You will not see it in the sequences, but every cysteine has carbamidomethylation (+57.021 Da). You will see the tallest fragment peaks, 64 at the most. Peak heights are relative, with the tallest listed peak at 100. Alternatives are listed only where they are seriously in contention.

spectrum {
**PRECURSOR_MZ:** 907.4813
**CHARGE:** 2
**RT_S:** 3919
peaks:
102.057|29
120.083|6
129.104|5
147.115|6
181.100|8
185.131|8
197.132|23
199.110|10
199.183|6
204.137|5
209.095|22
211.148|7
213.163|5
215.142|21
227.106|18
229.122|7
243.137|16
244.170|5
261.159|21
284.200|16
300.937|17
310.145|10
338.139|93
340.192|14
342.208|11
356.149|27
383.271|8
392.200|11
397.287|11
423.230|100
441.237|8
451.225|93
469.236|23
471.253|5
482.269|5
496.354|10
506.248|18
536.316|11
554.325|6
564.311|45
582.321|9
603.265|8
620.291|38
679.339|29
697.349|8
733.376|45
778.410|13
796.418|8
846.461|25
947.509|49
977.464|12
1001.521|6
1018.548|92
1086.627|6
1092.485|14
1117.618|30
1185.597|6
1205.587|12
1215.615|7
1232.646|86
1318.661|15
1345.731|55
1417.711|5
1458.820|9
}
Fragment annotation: 102.057: a1 | 129.104: y1-H2O | 147.115: y1 | 197.132: int TL-H2O | 199.110: a2 | 204.137: y2 | 209.095: b2-H2O | 215.142: int TL | 227.106: b2 | 229.122: int ID | 243.137: int EI | 261.159: y3 | 338.139: b3-H2O | 340.192: int PEI | 342.208: int IID | 356.149: b3 | 392.200: y4 | 441.237: a4 | 451.225: b4-H2O | 469.236: b4 | 471.253: int EIID | 506.248: y5 | 554.325: a5 | 564.311: b5-H2O | 582.321: b5 | 603.265: y6-NH3 | 620.291: y6 | 679.339: b6-H2O | 697.349: b6 | 733.376: y7 | 778.410: b7-H2O | 796.418: b7 | 846.461: y8 | 947.509: y9 | 1001.521: y10-NH3 | 1018.548: y10 | 1117.618: y11 | 1215.615: y12-NH3 | 1232.646: y12 | 1345.731: y13 | 1458.820: y14
Sequence: EPEIIDVATLLNNMGGK (prob. 99%)
Elemental formula: C78H132N20O27S
Explained intensity: 78%
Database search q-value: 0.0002
Neutral mass: 1812.948 Da

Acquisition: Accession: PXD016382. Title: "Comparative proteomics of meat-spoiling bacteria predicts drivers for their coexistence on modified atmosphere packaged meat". The sample: material: bacterial cells; medium: meat simulation medium; time: exponential growth phase. Protein digestion was performed with trypsin. These are HCD spectra acquired on Q Exactive HF-X.